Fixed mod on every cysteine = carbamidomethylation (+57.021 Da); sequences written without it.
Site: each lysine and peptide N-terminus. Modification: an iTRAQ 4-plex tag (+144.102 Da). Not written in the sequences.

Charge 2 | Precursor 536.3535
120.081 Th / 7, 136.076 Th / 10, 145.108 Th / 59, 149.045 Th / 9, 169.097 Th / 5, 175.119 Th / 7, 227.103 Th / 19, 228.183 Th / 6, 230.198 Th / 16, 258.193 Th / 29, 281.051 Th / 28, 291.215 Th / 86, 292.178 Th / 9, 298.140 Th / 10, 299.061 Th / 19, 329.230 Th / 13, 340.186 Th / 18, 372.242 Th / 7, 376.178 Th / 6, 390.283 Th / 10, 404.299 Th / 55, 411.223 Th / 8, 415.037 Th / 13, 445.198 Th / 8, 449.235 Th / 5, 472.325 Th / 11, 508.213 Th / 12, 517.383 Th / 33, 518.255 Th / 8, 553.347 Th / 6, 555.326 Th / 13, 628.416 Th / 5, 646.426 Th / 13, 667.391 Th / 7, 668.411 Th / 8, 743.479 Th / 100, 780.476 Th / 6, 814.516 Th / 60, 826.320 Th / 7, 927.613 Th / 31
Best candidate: IAPEILK
Probability: 0.85
Not ruled out: LAPEILK, 0.15
Mass alone cannot separate the I and L versions.
Modifications: only the fixed ones | Chemical formula: C45[13C]6H90N10[15N]2O12 | Explained intensity: 71% | Bond coverage: 6 of 6 | Residues the ladder does not order: none
Assigned peaks (top candidate):
120.081 Th / 7 "none", 136.076 Th / 10 "none", 145.108 Th / 59 "cleaved tag", 149.045 Th / 9 "none", 169.097 Th / 5 "internal AP", 175.119 Th / 7 "none", 227.103 Th / 19 "internal PE", 228.183 Th / 6 "none", 230.198 Th / 16 "a1", 258.193 Th / 29 "b1", 281.051 Th / 28 "none", 291.215 Th / 86 "y1", 292.178 Th / 9 "none", 298.140 Th / 10 "internal APE", 299.061 Th / 19 "none", 329.230 Th / 13 "b2", 340.186 Th / 18 "internal PEI", 372.242 Th / 7 "y5^2+", 376.178 Th / 6 "none", 390.283 Th / 10 "none", 404.299 Th / 55 "y2", 411.223 Th / 8 "internal APEI", 415.037 Th / 13 "none", 445.198 Th / 8 "none", 449.235 Th / 5 "none", 472.325 Th / 11 "none", 508.213 Th / 12 "none", 517.383 Th / 33 "y3", 518.255 Th / 8 "none", 553.347 Th / 6 "none", 555.326 Th / 13 "b4", 628.416 Th / 5 "y4-18", 646.426 Th / 13 "y4", 667.391 Th / 7 "none", 668.411 Th / 8 "b5", 743.479 Th / 100 "y5", 780.476 Th / 6 "none", 814.516 Th / 60 "y6", 826.320 Th / 7 "none", 927.613 Th / 31 "none"

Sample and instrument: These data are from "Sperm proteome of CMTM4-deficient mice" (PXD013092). The sample material stems from Mus musculus. Sample conditions: material: sperm; itraq mix: Cmtm4 knockout and wild type. The proteins had been digested by trypsin. Spectra from Q Exactive.